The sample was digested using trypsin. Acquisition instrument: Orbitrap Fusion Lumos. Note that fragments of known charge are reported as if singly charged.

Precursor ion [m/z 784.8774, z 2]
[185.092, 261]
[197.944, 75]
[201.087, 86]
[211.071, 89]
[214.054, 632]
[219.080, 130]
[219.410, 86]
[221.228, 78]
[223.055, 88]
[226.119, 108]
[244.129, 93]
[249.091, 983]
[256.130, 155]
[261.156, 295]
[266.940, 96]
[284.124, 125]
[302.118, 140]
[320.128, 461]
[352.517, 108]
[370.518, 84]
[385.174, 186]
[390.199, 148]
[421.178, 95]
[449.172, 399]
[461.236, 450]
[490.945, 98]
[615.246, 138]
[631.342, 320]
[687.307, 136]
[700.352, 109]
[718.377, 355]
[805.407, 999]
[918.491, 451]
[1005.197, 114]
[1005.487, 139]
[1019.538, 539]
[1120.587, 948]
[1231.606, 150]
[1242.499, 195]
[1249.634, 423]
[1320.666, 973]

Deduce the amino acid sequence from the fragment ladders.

Precursor at m/z 784.8774 and 2+, hence neutral mass 1567.740 Da.

The y ladder begins at 19.018 (water plus a proton) and is read from the C-terminus:
y2 261.156: +242.138 = tentatively E + L/I, or K + N, order unknown
y3 390.199: +129.043 = E
y4 461.236: +71.037 = A
y6 631.342: +170.106 = tentatively A + V, or G + L/I, order unknown
y7 718.377: +87.035 = S
y8 805.407: +87.030 = S
y9 918.491: +113.084 = L/I
y10 1019.538: +101.047 = T
y11 1120.587: +101.049 = T
y12 1249.634: +129.047 = E
y13 1320.666: +71.032 = A
From the final y ion to the whole peptide (MH+): 248.08 = tentatively M(+15.99) + T, order unknown

b series, N-terminal end first, starting from the mass of a proton (1.007):
b2 249.091: +248.084 = tentatively M(+15.99) + T, order unknown
b3 320.128: +71.037 = A
b4 449.172: +129.044 = E

What the steps support is [gap 248.084]AETTLSS[gap 170.106]AE[gap 242.138]; they leave the rest open. Leu and Ile weigh the same, so both are written L.

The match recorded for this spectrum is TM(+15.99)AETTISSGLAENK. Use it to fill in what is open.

TM(+15.99) weighs 248.083, for the gap of 248.084.
GL weighs 170.106, for the gap of 170.106.
NK weighs 242.138, for the gap of 242.138.
Peptide mass: 1567.740 Da (calculated).

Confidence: high, 99%
Annotation:
185.092  b2-CH4SO+
201.087  int. AE
219.080  int. M(+15.99)A
244.129  y2-NH3+
249.091  b2+
256.130  b3-CH4SO+
261.156  y2+
302.118  b3-H2O+
320.128  b3+
385.174  b4-CH4SO+
390.199  y3+
421.178  a4+
449.172  b4+
461.236  y4+
631.342  y6+
700.352  b7-CH4SO+
718.377  y7+
805.407  y8+
918.491  y9+
1019.538  y10+
1120.587  y11+
1249.634  y12+
1320.666  y13+